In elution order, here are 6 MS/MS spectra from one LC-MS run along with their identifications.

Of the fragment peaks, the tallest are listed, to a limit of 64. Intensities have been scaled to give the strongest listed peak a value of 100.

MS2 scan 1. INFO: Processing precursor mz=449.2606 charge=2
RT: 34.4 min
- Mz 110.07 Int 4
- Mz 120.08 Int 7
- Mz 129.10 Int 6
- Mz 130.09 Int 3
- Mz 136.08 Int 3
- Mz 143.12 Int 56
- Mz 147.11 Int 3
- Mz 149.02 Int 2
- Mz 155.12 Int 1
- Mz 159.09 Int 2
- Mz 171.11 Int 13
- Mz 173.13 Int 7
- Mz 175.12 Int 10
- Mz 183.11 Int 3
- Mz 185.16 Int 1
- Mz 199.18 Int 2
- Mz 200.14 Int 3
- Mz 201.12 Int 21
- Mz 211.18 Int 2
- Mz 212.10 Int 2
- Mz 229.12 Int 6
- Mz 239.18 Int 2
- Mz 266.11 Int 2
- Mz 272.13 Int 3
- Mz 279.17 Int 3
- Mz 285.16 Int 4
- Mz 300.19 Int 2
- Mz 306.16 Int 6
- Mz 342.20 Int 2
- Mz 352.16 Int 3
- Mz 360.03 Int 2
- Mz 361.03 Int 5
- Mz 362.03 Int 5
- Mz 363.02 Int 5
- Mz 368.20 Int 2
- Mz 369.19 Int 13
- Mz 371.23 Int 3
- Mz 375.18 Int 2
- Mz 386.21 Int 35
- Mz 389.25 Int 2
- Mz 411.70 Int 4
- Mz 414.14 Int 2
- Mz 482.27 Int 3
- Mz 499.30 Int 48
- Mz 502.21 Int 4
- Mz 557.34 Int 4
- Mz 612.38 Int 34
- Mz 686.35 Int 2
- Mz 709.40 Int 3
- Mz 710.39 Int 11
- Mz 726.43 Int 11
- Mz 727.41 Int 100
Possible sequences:
1. AVN(deam)ILPNR (99%)
Formula: C39H68N12O12; Precursor mass error: -1.5 ppm; Matched intensity: 74%; Cleavages seen: 5 of 7
Interpreted peaks:
- Mz 110.07 Int 4 [n/a]
- Mz 120.08 Int 7 [n/a]
- Mz 129.10 Int 6 [n/a]
- Mz 130.09 Int 3 [n/a]
- Mz 136.08 Int 3 [n/a]
- Mz 143.12 Int 56 [a2]
- Mz 147.11 Int 3 [n/a]
- Mz 149.02 Int 2 [n/a]
- Mz 155.12 Int 1 [n/a]
- Mz 159.09 Int 2 [n/a]
- Mz 171.11 Int 13 [b2]
- Mz 173.13 Int 7 [n/a]
- Mz 175.12 Int 10 [y1]
- Mz 183.11 Int 3 [n/a]
- Mz 185.16 Int 1 [n/a]
- Mz 199.18 Int 2 [n/a]
- Mz 200.14 Int 3 [n/a]
- Mz 201.12 Int 21 [int. N(deam)I-CO]
- Mz 211.18 Int 2 [n/a]
- Mz 212.10 Int 2 [int. PN]
- Mz 229.12 Int 6 [int. N(deam)I]
- Mz 239.18 Int 2 [n/a]
- Mz 266.11 Int 2 [n/a]
- Mz 272.13 Int 3 [y2-NH3]
- Mz 279.17 Int 3 [n/a]
- Mz 285.16 Int 4 [n/a]
- Mz 300.19 Int 2 [n/a]
- Mz 306.16 Int 6 [n/a]
- Mz 342.20 Int 2 [int. N(deam)IL]
- Mz 352.16 Int 3 [n/a]
- Mz 360.03 Int 2 [n/a]
- Mz 361.03 Int 5 [n/a]
- Mz 362.03 Int 5 [n/a]
- Mz 363.02 Int 5 [n/a]
- Mz 368.20 Int 2 [y3-H2O]
- Mz 369.19 Int 13 [y3-NH3]
- Mz 371.23 Int 3 [n/a]
- Mz 375.18 Int 2 [n/a]
- Mz 386.21 Int 35 [y3]
- Mz 389.25 Int 2 [n/a]
- Mz 411.70 Int 4 [n/a]
- Mz 414.14 Int 2 [n/a]
- Mz 482.27 Int 3 [y4-NH3]
- Mz 499.30 Int 48 [y4]
- Mz 502.21 Int 4 [n/a]
- Mz 557.34 Int 4 [n/a]
- Mz 612.38 Int 34 [y5]
- Mz 686.35 Int 2 [n/a]
- Mz 709.40 Int 3 [n/a]
- Mz 710.39 Int 11 [y6-NH3]
- Mz 726.43 Int 11 [n/a]
- Mz 727.41 Int 100 [y6]

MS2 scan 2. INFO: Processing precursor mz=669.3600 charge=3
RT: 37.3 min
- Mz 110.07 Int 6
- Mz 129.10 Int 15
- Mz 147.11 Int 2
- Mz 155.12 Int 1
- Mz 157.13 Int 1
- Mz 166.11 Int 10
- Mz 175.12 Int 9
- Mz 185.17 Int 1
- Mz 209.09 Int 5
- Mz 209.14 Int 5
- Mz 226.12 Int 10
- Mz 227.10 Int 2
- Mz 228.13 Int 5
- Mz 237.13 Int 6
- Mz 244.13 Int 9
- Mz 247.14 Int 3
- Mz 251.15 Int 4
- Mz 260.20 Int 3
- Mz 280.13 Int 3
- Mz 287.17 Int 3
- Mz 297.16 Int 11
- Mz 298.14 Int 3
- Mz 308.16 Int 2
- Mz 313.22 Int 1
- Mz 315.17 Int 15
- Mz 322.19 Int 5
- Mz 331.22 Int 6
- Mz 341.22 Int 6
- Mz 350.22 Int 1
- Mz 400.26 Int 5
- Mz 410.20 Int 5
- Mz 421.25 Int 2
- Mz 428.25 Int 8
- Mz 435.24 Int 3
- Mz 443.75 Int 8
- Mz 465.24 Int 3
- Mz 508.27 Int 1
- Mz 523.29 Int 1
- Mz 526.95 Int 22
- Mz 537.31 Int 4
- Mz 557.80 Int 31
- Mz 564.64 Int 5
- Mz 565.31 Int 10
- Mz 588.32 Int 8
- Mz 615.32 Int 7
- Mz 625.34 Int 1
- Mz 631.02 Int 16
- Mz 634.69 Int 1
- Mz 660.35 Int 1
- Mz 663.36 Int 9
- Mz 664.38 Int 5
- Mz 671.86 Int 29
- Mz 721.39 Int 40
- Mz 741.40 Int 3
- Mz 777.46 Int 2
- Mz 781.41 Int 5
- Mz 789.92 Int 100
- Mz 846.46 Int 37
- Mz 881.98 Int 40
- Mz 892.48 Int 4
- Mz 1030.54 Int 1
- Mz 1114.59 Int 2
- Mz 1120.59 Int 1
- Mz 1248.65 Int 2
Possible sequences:
1. DKAIHVLDVEQGQLERR (90%)
Formula: C85H144N28O28; Precursor mass error: -6.1 ppm; Matched intensity: 86%; Cleavages seen: 13 of 16
Interpreted peaks:
- Mz 110.07 Int 6 [Imm-H]
- Mz 129.10 Int 15 [n/a]
- Mz 147.11 Int 2 [n/a]
- Mz 155.12 Int 1 [n/a]
- Mz 157.13 Int 1 [n/a]
- Mz 166.11 Int 10 [y2^2+]
- Mz 175.12 Int 9 [y1]
- Mz 185.17 Int 1 [n/a]
- Mz 209.09 Int 5 [n/a]
- Mz 209.14 Int 5 [int. HV-CO]
- Mz 226.12 Int 10 [b2-H2O]
- Mz 227.10 Int 2 [b2-NH3]
- Mz 228.13 Int 5 [n/a]
- Mz 237.13 Int 6 [int. HV]
- Mz 244.13 Int 9 [b2]
- Mz 247.14 Int 3 [n/a]
- Mz 251.15 Int 4 [int. IH]
- Mz 260.20 Int 3 [n/a]
- Mz 280.13 Int 3 [n/a]
- Mz 287.17 Int 3 [n/a]
- Mz 297.16 Int 11 [b3-H2O]
- Mz 298.14 Int 3 [b3-NH3]
- Mz 308.16 Int 2 [n/a]
- Mz 313.22 Int 1 [int. KAI]
- Mz 315.17 Int 15 [b3]
- Mz 322.19 Int 5 [int. AIH]
- Mz 331.22 Int 6 [y2]
- Mz 341.22 Int 6 [n/a]
- Mz 350.22 Int 1 [int. IHV]
- Mz 400.26 Int 5 [a4]
- Mz 410.20 Int 5 [n/a]
- Mz 421.25 Int 2 [int. AIHV]
- Mz 428.25 Int 8 [b4]
- Mz 435.24 Int 3 [y7-NH3^2+]
- Mz 443.75 Int 8 [y7^2+]
- Mz 465.24 Int 3 [int. HVLD]
- Mz 508.27 Int 1 [y8^2+]
- Mz 523.29 Int 1 [n/a]
- Mz 526.95 Int 22 [n/a]
- Mz 537.31 Int 4 [a5]
- Mz 557.80 Int 31 [y9^2+]
- Mz 564.64 Int 5 [y14^3+]
- Mz 565.31 Int 10 [b5]
- Mz 588.32 Int 8 [y15^3+]
- Mz 615.32 Int 7 [y10^2+]
- Mz 625.34 Int 1 [n/a]
- Mz 631.02 Int 16 [y16^3+]
- Mz 634.69 Int 1 [n/a]
- Mz 660.35 Int 1 [n/a]
- Mz 663.36 Int 9 [prec-H2O^3+]
- Mz 664.38 Int 5 [b6]
- Mz 671.86 Int 29 [y11^2+]
- Mz 721.39 Int 40 [y12^2+]
- Mz 741.40 Int 3 [y6-NH3]
- Mz 777.46 Int 2 [b7]
- Mz 781.41 Int 5 [y13-NH3^2+]
- Mz 789.92 Int 100 [y13^2+]
- Mz 846.46 Int 37 [y14^2+]
- Mz 881.98 Int 40 [y15^2+]
- Mz 892.48 Int 4 [b8]
- Mz 1030.54 Int 1 [n/a]
- Mz 1114.59 Int 2 [y9]
- Mz 1120.59 Int 1 [b10]
- Mz 1248.65 Int 2 [b11]

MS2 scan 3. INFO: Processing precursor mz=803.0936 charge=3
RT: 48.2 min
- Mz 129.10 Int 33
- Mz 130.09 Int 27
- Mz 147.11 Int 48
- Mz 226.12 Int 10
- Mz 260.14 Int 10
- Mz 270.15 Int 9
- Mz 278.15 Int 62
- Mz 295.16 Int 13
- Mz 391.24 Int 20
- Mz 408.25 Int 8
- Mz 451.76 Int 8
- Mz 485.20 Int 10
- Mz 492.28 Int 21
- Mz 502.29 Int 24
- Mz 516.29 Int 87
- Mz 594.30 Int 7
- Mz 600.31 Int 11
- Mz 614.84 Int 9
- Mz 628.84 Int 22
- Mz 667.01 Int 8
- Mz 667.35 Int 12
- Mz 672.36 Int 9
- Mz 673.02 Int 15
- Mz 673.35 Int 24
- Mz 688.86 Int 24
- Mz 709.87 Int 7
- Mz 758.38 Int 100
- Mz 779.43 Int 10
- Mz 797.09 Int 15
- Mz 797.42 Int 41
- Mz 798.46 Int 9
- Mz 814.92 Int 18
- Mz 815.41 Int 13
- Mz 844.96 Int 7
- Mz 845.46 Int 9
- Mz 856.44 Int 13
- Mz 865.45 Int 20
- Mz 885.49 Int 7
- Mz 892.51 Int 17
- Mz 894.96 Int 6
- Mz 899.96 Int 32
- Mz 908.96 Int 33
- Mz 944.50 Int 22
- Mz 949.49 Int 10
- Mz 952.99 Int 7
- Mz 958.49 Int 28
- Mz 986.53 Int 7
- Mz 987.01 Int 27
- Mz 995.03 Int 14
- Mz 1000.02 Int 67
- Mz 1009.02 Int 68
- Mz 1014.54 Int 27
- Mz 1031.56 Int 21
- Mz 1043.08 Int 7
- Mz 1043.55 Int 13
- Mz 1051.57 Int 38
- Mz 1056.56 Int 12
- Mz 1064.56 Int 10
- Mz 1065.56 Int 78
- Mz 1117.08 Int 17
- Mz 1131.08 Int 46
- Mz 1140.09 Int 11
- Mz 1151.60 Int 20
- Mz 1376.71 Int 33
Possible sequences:
1. RRFELLSEPQSGDLTSVTLMK (99%)
Formula: C104H175N29O34S; Precursor mass error: +0.5 ppm; Matched intensity: 79%; Cleavages seen: 14 of 20
Interpreted peaks:
- Mz 129.10 Int 33 [y1-H2O]
- Mz 130.09 Int 27 [y1-NH3]
- Mz 147.11 Int 48 [y1]
- Mz 226.12 Int 10 [int. PQ]
- Mz 260.14 Int 10 [y2-H2O]
- Mz 270.15 Int 9 [n/a]
- Mz 278.15 Int 62 [y2]
- Mz 295.16 Int 13 [b4^2+]
- Mz 391.24 Int 20 [y3]
- Mz 408.25 Int 8 [b6^2+]
- Mz 451.76 Int 8 [b7^2+]
- Mz 485.20 Int 10 [int. PQSGD]
- Mz 492.28 Int 21 [y4]
- Mz 502.29 Int 24 [n/a]
- Mz 516.29 Int 87 [b8^2+]
- Mz 594.30 Int 7 [n/a]
- Mz 600.31 Int 11 [n/a]
- Mz 614.84 Int 9 [n/a]
- Mz 628.84 Int 22 [b10^2+]
- Mz 667.01 Int 8 [n/a]
- Mz 667.35 Int 12 [n/a]
- Mz 672.36 Int 9 [b11^2+]
- Mz 673.02 Int 15 [n/a]
- Mz 673.35 Int 24 [n/a]
- Mz 688.86 Int 24 [y13^2+]
- Mz 709.87 Int 7 [n/a]
- Mz 758.38 Int 100 [b13^2+]
- Mz 779.43 Int 10 [y7]
- Mz 797.09 Int 15 [prec-H2O^3+]
- Mz 797.42 Int 41 [prec-NH3^3+]
- Mz 798.46 Int 9 [b6-NH3]
- Mz 814.92 Int 18 [b14^2+]
- Mz 815.41 Int 13 [n/a]
- Mz 844.96 Int 7 [n/a]
- Mz 845.46 Int 9 [n/a]
- Mz 856.44 Int 13 [b15-H2O^2+]
- Mz 865.45 Int 20 [b15^2+]
- Mz 885.49 Int 7 [b7-NH3]
- Mz 892.51 Int 17 [y8]
- Mz 894.96 Int 6 [n/a]
- Mz 899.96 Int 32 [b16-H2O^2+]
- Mz 908.96 Int 33 [b16^2+]
- Mz 944.50 Int 22 [n/a]
- Mz 949.49 Int 10 [b17-H2O^2+]
- Mz 952.99 Int 7 [n/a]
- Mz 958.49 Int 28 [b17^2+]
- Mz 986.53 Int 7 [n/a]
- Mz 987.01 Int 27 [n/a]
- Mz 995.03 Int 14 [n/a]
- Mz 1000.02 Int 67 [b18-H2O^2+]
- Mz 1009.02 Int 68 [b18^2+]
- Mz 1014.54 Int 27 [b8-NH3]
- Mz 1031.56 Int 21 [b8]
- Mz 1043.08 Int 7 [n/a]
- Mz 1043.55 Int 13 [n/a]
- Mz 1051.57 Int 38 [n/a]
- Mz 1056.56 Int 12 [b19-H2O^2+]
- Mz 1064.56 Int 10 [y10]
- Mz 1065.56 Int 78 [b19^2+]
- Mz 1117.08 Int 17 [y20-H2O^2+]
- Mz 1131.08 Int 46 [b20^2+]
- Mz 1140.09 Int 11 [n/a]
- Mz 1151.60 Int 20 [y11]
- Mz 1376.71 Int 33 [y13]

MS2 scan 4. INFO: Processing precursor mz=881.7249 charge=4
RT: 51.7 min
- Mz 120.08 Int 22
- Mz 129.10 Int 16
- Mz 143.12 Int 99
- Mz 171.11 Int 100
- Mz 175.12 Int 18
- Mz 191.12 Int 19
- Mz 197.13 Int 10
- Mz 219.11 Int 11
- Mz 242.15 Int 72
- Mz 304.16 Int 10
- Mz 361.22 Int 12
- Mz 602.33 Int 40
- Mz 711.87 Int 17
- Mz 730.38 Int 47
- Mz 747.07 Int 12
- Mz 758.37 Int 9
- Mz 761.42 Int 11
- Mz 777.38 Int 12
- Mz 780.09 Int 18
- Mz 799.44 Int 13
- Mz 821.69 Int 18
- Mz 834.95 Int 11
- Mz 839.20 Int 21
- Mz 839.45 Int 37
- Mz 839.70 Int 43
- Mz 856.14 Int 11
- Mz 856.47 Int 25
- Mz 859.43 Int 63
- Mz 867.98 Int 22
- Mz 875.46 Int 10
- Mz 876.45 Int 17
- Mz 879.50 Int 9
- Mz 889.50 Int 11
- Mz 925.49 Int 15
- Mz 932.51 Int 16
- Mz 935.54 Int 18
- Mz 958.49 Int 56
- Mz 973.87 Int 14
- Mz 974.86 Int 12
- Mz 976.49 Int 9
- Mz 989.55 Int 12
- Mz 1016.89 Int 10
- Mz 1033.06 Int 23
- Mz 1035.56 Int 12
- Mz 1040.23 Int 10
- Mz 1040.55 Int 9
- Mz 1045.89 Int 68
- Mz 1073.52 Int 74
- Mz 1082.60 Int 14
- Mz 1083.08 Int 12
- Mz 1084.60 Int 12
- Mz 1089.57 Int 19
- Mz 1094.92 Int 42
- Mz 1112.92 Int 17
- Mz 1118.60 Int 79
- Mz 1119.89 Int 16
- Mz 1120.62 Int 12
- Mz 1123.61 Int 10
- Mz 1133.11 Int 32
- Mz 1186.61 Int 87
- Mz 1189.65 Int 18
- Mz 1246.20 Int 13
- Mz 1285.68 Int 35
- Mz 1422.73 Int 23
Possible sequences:
1. AVAFSEDGQKLITVSKDKAIHVLDVEQGQLER (99%)
Formula: C154H255N43O51; Precursor mass error: +0.6 ppm; Matched intensity: 81%; Cleavages seen: 24 of 31
Interpreted peaks:
- Mz 120.08 Int 22 [Imm-F]
- Mz 129.10 Int 16 [n/a]
- Mz 143.12 Int 99 [a2]
- Mz 171.11 Int 100 [b2]
- Mz 175.12 Int 18 [y1]
- Mz 191.12 Int 19 [int. AF-CO]
- Mz 197.13 Int 10 [n/a]
- Mz 219.11 Int 11 [int. AF]
- Mz 242.15 Int 72 [b3]
- Mz 304.16 Int 10 [y2]
- Mz 361.22 Int 12 [n/a]
- Mz 602.33 Int 40 [y5]
- Mz 711.87 Int 17 [y12^2+]
- Mz 730.38 Int 47 [y6]
- Mz 747.07 Int 12 [b21^3+]
- Mz 758.37 Int 9 [n/a]
- Mz 761.42 Int 11 [n/a]
- Mz 777.38 Int 12 [n/a]
- Mz 780.09 Int 18 [b22^3+]
- Mz 799.44 Int 13 [n/a]
- Mz 821.69 Int 18 [n/a]
- Mz 834.95 Int 11 [n/a]
- Mz 839.20 Int 21 [y30^4+]
- Mz 839.45 Int 37 [y30^4+ iso1]
- Mz 839.70 Int 43 [y30^4+ iso2]
- Mz 856.14 Int 11 [b24^3+]
- Mz 856.47 Int 25 [b24^3+ iso1]
- Mz 859.43 Int 63 [y7]
- Mz 867.98 Int 22 [y15^2+]
- Mz 875.46 Int 10 [n/a]
- Mz 876.45 Int 17 [n/a]
- Mz 879.50 Int 9 [n/a]
- Mz 889.50 Int 11 [n/a]
- Mz 925.49 Int 15 [y16^2+]
- Mz 932.51 Int 16 [n/a]
- Mz 935.54 Int 18 [y25^3+]
- Mz 958.49 Int 56 [y8]
- Mz 973.87 Int 14 [y26^3+]
- Mz 974.86 Int 12 [b27^3+]
- Mz 976.49 Int 9 [n/a]
- Mz 989.55 Int 12 [y17^2+]
- Mz 1016.89 Int 10 [y27^3+]
- Mz 1033.06 Int 23 [y18^2+]
- Mz 1035.56 Int 12 [n/a]
- Mz 1040.23 Int 10 [n/a]
- Mz 1040.55 Int 9 [n/a]
- Mz 1045.89 Int 68 [y28^3+]
- Mz 1073.52 Int 74 [y9]
- Mz 1082.60 Int 14 [y19^2+]
- Mz 1083.08 Int 12 [n/a]
- Mz 1084.60 Int 12 [n/a]
- Mz 1089.57 Int 19 [n/a]
- Mz 1094.92 Int 42 [y29^3+]
- Mz 1112.92 Int 17 [n/a]
- Mz 1118.60 Int 79 [y30^3+]
- Mz 1119.89 Int 16 [n/a]
- Mz 1120.62 Int 12 [n/a]
- Mz 1123.61 Int 10 [n/a]
- Mz 1133.11 Int 32 [y20^2+]
- Mz 1186.61 Int 87 [y10]
- Mz 1189.65 Int 18 [y21^2+]
- Mz 1246.20 Int 13 [y22^2+]
- Mz 1285.68 Int 35 [y11]
- Mz 1422.73 Int 23 [y12]

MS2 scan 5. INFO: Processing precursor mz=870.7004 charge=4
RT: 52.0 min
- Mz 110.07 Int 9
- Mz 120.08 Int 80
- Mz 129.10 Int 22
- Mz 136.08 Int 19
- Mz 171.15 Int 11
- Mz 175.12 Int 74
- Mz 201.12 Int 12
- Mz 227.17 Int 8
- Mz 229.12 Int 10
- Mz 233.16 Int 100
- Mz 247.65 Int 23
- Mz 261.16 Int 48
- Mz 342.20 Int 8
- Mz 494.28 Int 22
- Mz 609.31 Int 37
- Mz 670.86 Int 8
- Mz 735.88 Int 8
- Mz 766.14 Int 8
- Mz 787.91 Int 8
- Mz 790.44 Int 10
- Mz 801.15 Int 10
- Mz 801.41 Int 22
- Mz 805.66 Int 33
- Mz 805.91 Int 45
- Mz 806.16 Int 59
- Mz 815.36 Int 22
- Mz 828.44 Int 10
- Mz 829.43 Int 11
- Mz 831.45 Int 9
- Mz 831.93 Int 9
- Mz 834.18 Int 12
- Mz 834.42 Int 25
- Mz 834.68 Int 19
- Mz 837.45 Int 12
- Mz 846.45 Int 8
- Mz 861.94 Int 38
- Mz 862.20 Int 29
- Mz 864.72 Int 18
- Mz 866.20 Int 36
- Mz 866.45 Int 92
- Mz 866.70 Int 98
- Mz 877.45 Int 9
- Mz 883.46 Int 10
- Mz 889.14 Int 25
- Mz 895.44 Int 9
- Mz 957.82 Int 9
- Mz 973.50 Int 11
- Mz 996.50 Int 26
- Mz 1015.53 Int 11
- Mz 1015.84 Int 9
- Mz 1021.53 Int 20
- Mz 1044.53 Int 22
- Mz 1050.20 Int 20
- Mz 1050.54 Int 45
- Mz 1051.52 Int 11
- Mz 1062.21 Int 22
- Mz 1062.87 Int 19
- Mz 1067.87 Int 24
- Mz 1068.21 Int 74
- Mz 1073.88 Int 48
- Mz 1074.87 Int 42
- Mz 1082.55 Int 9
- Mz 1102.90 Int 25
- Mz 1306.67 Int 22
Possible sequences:
1. FLASSGHDQRLKFWDMAQLRAVVVDDYRR (90%)
Formula: C155H239N47O43S; Precursor mass error: +1.3 ppm; Matched intensity: 62%; Cleavages seen: 10 of 28
Interpreted peaks:
- Mz 110.07 Int 9 [Imm-H]
- Mz 120.08 Int 80 [Imm-F]
- Mz 129.10 Int 22 [n/a]
- Mz 136.08 Int 19 [Imm-Y]
- Mz 171.15 Int 11 [n/a]
- Mz 175.12 Int 74 [y1]
- Mz 201.12 Int 12 [n/a]
- Mz 227.17 Int 8 [n/a]
- Mz 229.12 Int 10 [n/a]
- Mz 233.16 Int 100 [a2]
- Mz 247.65 Int 23 [y3^2+]
- Mz 261.16 Int 48 [b2]
- Mz 342.20 Int 8 [n/a]
- Mz 494.28 Int 22 [y3]
- Mz 609.31 Int 37 [y4]
- Mz 670.86 Int 8 [b12^2+]
- Mz 735.88 Int 8 [b13-NH3^2+]
- Mz 766.14 Int 8 [n/a]
- Mz 787.91 Int 8 [y26^4+]
- Mz 790.44 Int 10 [n/a]
- Mz 801.15 Int 10 [n/a]
- Mz 801.41 Int 22 [n/a]
- Mz 805.66 Int 33 [y27^4+]
- Mz 805.91 Int 45 [y27^4+ iso1]
- Mz 806.16 Int 59 [y27^4+ iso2]
- Mz 815.36 Int 22 [b8]
- Mz 828.44 Int 10 [b14-H2O^2+]
- Mz 829.43 Int 11 [n/a]
- Mz 831.45 Int 9 [n/a]
- Mz 831.93 Int 9 [n/a]
- Mz 834.18 Int 12 [n/a]
- Mz 834.42 Int 25 [n/a]
- Mz 834.68 Int 19 [n/a]
- Mz 837.45 Int 12 [y14-H2O^2+]
- Mz 846.45 Int 8 [y14^2+]
- Mz 861.94 Int 38 [n/a]
- Mz 862.20 Int 29 [n/a]
- Mz 864.72 Int 18 [n/a]
- Mz 866.20 Int 36 [prec-H2O^4+]
- Mz 866.45 Int 92 [prec-NH3^4+]
- Mz 866.70 Int 98 [prec-NH3^4+ iso1]
- Mz 877.45 Int 9 [n/a]
- Mz 883.46 Int 10 [n/a]
- Mz 889.14 Int 25 [y21^3+]
- Mz 895.44 Int 9 [y15-NH3^2+]
- Mz 957.82 Int 9 [b25^3+]
- Mz 973.50 Int 11 [n/a]
- Mz 996.50 Int 26 [n/a]
- Mz 1015.53 Int 11 [n/a]
- Mz 1015.84 Int 9 [n/a]
- Mz 1021.53 Int 20 [y8]
- Mz 1044.53 Int 22 [n/a]
- Mz 1050.20 Int 20 [y26^3+]
- Mz 1050.54 Int 45 [b27^3+]
- Mz 1051.52 Int 11 [b18-NH3^2+]
- Mz 1062.21 Int 22 [n/a]
- Mz 1062.87 Int 19 [n/a]
- Mz 1067.87 Int 24 [n/a]
- Mz 1068.21 Int 74 [n/a]
- Mz 1073.88 Int 48 [y27^3+]
- Mz 1074.87 Int 42 [n/a]
- Mz 1082.55 Int 9 [n/a]
- Mz 1102.90 Int 25 [n/a]
- Mz 1306.67 Int 22 [n/a]

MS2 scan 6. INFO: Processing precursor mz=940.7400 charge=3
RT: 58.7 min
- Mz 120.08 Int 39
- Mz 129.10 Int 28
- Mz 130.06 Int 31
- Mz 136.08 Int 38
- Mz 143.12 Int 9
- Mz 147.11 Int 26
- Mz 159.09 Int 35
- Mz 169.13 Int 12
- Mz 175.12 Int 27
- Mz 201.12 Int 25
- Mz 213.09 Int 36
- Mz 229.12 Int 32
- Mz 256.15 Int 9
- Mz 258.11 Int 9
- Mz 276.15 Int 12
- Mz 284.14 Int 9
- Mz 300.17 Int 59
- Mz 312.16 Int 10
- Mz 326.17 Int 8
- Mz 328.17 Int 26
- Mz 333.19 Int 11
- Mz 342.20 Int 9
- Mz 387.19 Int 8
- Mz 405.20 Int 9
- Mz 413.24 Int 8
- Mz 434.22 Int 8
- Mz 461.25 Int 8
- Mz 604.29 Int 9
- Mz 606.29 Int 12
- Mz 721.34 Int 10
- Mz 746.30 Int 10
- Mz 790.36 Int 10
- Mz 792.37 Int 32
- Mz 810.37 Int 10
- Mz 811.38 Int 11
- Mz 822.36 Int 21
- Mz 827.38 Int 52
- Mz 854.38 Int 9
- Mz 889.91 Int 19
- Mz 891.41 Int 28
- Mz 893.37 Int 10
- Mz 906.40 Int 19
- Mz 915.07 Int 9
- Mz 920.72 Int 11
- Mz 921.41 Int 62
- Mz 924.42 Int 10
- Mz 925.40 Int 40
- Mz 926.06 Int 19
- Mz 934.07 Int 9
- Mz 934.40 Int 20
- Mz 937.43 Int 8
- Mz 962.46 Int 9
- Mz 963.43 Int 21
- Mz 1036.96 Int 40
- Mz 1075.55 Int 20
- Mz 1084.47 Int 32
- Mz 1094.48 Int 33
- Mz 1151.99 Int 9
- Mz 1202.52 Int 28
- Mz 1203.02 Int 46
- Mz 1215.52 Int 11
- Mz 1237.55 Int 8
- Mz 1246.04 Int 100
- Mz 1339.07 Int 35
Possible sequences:
1. (ac)-TWSTDDFFAGLREEGEDSMAQEEK (99%)
Formula: C120H174N30O47S; Precursor mass error: +4.0 ppm; Matched intensity: 37%; Cleavages seen: 13 of 23
Interpreted peaks:
- Mz 120.08 Int 39 [Imm-F]
- Mz 129.10 Int 28 [y1-H2O]
- Mz 130.06 Int 31 [n/a]
- Mz 136.08 Int 38 [n/a]
- Mz 143.12 Int 9 [n/a]
- Mz 147.11 Int 26 [y1]
- Mz 159.09 Int 35 [Imm-W]
- Mz 169.13 Int 12 [n/a]
- Mz 175.12 Int 27 [n/a]
- Mz 201.12 Int 25 [n/a]
- Mz 213.09 Int 36 [n/a]
- Mz 229.12 Int 32 [n/a]
- Mz 256.15 Int 9 [n/a]
- Mz 258.11 Int 9 [n/a]
- Mz 276.15 Int 12 [y2]
- Mz 284.14 Int 9 [n/a]
- Mz 300.17 Int 59 [n/a]
- Mz 312.16 Int 10 [n/a]
- Mz 326.17 Int 8 [n/a]
- Mz 328.17 Int 26 [n/a]
- Mz 333.19 Int 11 [n/a]
- Mz 342.20 Int 9 [n/a]
- Mz 387.19 Int 8 [y3-H2O]
- Mz 405.20 Int 9 [y3]
- Mz 413.24 Int 8 [n/a]
- Mz 434.22 Int 8 [n/a]
- Mz 461.25 Int 8 [n/a]
- Mz 604.29 Int 9 [y5]
- Mz 606.29 Int 12 [n/a]
- Mz 721.34 Int 10 [n/a]
- Mz 746.30 Int 10 [n/a]
- Mz 790.36 Int 10 [n/a]
- Mz 792.37 Int 32 [n/a]
- Mz 810.37 Int 10 [n/a]
- Mz 811.38 Int 11 [n/a]
- Mz 822.36 Int 21 [y7]
- Mz 827.38 Int 52 [n/a]
- Mz 854.38 Int 9 [y15^2+]
- Mz 889.91 Int 19 [n/a]
- Mz 891.41 Int 28 [n/a]
- Mz 893.37 Int 10 [n/a]
- Mz 906.40 Int 19 [n/a]
- Mz 915.07 Int 9 [n/a]
- Mz 920.72 Int 11 [n/a]
- Mz 921.41 Int 62 [n/a]
- Mz 924.42 Int 10 [n/a]
- Mz 925.40 Int 40 [n/a]
- Mz 926.06 Int 19 [n/a]
- Mz 934.07 Int 9 [n/a]
- Mz 934.40 Int 20 [n/a]
- Mz 937.43 Int 8 [n/a]
- Mz 962.46 Int 9 [n/a]
- Mz 963.43 Int 21 [y17^2+]
- Mz 1036.96 Int 40 [y18^2+]
- Mz 1075.55 Int 20 [n/a]
- Mz 1084.47 Int 32 [n/a]
- Mz 1094.48 Int 33 [y19^2+]
- Mz 1151.99 Int 9 [y20^2+]
- Mz 1202.52 Int 28 [y21^2+]
- Mz 1203.02 Int 46 [y21^2+ iso1]
- Mz 1215.52 Int 11 [n/a]
- Mz 1237.55 Int 8 [n/a]
- Mz 1246.04 Int 100 [y22^2+]
- Mz 1339.07 Int 35 [y23^2+]

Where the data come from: The sample was prepared from Homo sapiens. The proteins were cleaved with trypsin. The spectra were recorded with HCD fragmentation.